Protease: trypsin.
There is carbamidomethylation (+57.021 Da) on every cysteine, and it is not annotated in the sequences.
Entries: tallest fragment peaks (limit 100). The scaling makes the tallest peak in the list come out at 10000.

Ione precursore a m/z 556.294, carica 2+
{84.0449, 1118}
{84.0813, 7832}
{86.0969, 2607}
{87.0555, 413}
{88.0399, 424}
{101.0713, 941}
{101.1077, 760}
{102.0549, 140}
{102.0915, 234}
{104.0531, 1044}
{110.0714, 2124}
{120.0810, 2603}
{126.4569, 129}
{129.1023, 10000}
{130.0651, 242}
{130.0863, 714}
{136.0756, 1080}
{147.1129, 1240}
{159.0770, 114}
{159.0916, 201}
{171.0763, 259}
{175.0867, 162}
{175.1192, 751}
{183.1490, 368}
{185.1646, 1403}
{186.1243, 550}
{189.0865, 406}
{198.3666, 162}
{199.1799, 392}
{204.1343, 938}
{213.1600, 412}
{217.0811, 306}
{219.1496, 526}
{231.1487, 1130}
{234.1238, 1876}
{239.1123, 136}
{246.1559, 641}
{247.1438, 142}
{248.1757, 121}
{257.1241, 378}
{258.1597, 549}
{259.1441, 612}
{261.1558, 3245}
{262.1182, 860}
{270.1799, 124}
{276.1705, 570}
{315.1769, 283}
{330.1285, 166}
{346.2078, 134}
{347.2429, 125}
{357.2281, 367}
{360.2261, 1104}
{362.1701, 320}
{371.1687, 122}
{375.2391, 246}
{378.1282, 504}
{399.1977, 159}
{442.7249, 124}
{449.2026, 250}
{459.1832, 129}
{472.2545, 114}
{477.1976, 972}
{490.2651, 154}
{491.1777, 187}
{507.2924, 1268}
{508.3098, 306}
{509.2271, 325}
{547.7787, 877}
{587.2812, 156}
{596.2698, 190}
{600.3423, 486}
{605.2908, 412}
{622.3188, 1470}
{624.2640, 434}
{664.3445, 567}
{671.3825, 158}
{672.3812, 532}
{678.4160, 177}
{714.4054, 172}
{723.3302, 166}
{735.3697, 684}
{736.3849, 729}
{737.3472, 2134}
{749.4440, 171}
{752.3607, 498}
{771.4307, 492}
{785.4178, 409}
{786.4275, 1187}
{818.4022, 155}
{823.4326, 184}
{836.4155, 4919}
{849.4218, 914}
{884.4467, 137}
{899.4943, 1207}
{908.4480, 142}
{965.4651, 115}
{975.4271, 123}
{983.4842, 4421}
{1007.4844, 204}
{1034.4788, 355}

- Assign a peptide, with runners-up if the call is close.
  KFVDDFVGGK
Est. probability: 99%

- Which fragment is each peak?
  84.0813 → Imm-K-NH3
88.0399 → Imm-D
101.1077 → a1
120.0810 → Imm-F
129.1023 → y1-H2O
130.0863 → y1-NH3
147.1129 → y1
186.1243 → y2-H2O
204.1343 → y2
248.1757 → a2
258.1597 → b2-H2O
259.1441 → b2-NH3
261.1558 → y3
276.1705 → b2
330.1285 → int(VDD)
347.2429 → a3
357.2281 → b3-H2O
360.2261 → y4
362.1701 → int(FVD)
375.2391 → b3
378.1282 → int(DDF)
472.2545 → b4-H2O
477.1976 → int(FVDD)
490.2651 → b4
507.2924 → y5
547.7787 → prec-NH3²⁺
587.2812 → b5-H2O
605.2908 → b5
622.3188 → y6
737.3472 → y7
752.3607 → b6
818.4022 → y8-H2O
836.4155 → y8
908.4480 → b8
965.4651 → b9
983.4842 → y9

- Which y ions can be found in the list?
  y1, y2, y3, y4, y5, y6, y7, y8 and y9.

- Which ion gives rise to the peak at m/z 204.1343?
  The signal at m/z 204.1343 corresponds to y2, namely the last 2 residues (GK), charge 1+.

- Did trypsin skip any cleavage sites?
  missed=1; after K1.